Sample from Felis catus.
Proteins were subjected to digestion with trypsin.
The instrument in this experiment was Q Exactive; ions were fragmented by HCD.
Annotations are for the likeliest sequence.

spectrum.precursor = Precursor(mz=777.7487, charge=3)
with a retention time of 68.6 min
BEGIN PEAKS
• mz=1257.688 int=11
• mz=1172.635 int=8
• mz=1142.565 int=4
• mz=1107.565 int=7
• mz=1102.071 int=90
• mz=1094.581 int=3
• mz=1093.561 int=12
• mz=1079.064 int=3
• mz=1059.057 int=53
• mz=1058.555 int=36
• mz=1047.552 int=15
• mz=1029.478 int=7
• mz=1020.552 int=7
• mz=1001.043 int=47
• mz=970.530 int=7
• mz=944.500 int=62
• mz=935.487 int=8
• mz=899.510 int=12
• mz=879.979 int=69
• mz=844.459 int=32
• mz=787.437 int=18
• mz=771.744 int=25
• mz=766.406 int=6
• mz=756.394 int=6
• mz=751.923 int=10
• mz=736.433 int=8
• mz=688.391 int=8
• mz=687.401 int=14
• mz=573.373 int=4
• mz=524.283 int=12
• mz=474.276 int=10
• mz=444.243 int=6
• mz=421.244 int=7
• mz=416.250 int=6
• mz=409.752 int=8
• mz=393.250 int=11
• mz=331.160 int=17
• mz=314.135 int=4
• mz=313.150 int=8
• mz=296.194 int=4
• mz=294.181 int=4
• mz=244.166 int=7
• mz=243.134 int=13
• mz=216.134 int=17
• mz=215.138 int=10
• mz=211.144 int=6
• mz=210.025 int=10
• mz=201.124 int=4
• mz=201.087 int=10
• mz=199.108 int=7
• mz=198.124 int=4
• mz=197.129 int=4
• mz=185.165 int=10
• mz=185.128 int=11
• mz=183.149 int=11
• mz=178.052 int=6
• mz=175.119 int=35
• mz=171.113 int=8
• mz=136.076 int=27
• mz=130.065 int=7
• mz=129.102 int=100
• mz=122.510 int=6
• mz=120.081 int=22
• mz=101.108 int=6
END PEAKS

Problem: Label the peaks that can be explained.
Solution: y19^2+ (1102.071); y15^2+ (879.979); y16^2+ (944.500); y18^2+ 13C (1059.057); y17^2+ (1001.043); y18^2+ (1058.555); y1 (175.119); y14^2+ (844.459); parent-18^3+ (771.744); imm. F (120.081); y13^2+ (787.437); b2 (216.134); b3 (331.160); y11^2+ (687.401); internal-LE (243.134); y19-17^2+ (1093.561); internal-AL (185.128); y7^2+ (474.276); y12^2+ (751.923); internal-LE-28 (215.138); internal-EA (201.087); y9-17 (1172.635); y5-17 (688.391); y6^2+ (409.752); b3-18 (313.150); y16-18^2+ (935.487); b10 (1029.478); b2-17 (199.108); a1 (101.108); a4 (416.250); b4 (444.243); b3-17 (314.135); b2-18 (198.124); b11 (1142.565); y4^2+ (296.194); b19^2+ (1079.064)

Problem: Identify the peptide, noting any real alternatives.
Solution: KSDLEANAEALIEEINFLRR (99%)

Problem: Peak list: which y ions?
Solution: y1, y4, y6, y7, y11, y12, y13, y14, y15, y16, y17, y18 and y19.

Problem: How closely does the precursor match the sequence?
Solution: The error is +0.5 ppm, given a calculated m/z of 777.7483.

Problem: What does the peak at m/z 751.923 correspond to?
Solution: m/z 751.923 is identified as y12^2+, representing the last 12 residues (EALIEEINFLRR), charge 2+.